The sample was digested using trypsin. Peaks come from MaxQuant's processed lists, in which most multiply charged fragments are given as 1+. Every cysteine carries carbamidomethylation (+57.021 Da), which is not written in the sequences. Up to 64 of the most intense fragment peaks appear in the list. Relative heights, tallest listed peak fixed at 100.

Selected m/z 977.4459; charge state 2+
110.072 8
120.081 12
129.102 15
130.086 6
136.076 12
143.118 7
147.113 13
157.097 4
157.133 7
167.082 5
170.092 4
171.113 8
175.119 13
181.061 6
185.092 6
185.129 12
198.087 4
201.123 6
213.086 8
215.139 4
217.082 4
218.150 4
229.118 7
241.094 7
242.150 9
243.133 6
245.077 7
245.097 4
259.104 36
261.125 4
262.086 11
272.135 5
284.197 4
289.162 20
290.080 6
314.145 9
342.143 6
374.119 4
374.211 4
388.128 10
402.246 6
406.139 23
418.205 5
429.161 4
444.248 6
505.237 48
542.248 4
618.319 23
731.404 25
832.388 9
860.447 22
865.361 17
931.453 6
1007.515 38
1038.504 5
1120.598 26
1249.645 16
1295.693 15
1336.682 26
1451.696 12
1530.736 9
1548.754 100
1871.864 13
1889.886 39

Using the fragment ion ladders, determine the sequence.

The precursor appears at m/z 977.4459 with charge 2+; its neutral mass is 1952.877 Da.

y ions read from the C-terminal end; the starting point is water plus a proton (19.018):
y1 175.119: +156.101 = R
y2 289.162: +114.043 = N
y3 418.205: +129.043 = E
y4 505.237: +87.032 = S
y5 618.319: +113.082 = L/I
y6 731.404: +113.085 = L/I
y7 860.447: +129.043 = E
y8 1007.515: +147.068 = F
y9 1120.598: +113.083 = L/I
y10 1249.645: +129.047 = E
y11 1336.682: +87.037 = S
y12 1451.696: +115.014 = D
y13 1548.754: +97.058 = P
Interval from the last y ion to the full peptide (MH+): 405.13 = residues left unassigned

b-ion series, N-terminus onward, starting at 1.007 (a proton):
b 259.104: +258.097 = possibly E + E
b 406.139: +147.035 = M(+15.99)

From these steps alone: [gap 258.097]M[+15.9949]PDSELFELLSENR. Leu and Ile weigh the same, so both are written L.

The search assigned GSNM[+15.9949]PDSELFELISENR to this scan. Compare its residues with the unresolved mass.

Gap 258.097 -> GSN (258.096)
Calculated mass 1952.879 Da; observed 1952.877 Da.

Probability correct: 0.99
Marked peaks: 1548.75 -> y13, 505.24 -> y4, 1007.52 -> y8, 259.10 -> b3, 1336.68 -> y11, 1120.60 -> y9, 731.40 -> y6, 406.14 -> b4, 618.32 -> y5, 860.45 -> y7, 289.16 -> y2, 1249.65 -> y10, 175.12 -> y1, 1451.70 -> y12, 120.08 -> immonium F, 262.09 -> int NM[+15.9949], 388.13 -> b4-H2O, 1530.74 -> y13-H2O, 213.09 -> int PD, 241.09 -> b3-H2O, 342.14 -> b4-CH4SO, 201.12 -> int IS, 243.13 -> int EL, 185.09 -> int PD-CO, 272.14 -> y2-NH3, 418.21 -> y3, 542.25 -> int PDSEL, 429.16 -> int PDSE, 217.08 -> int SE, 215.14 -> int EL-CO, 245.10 -> int M[+15.9949]P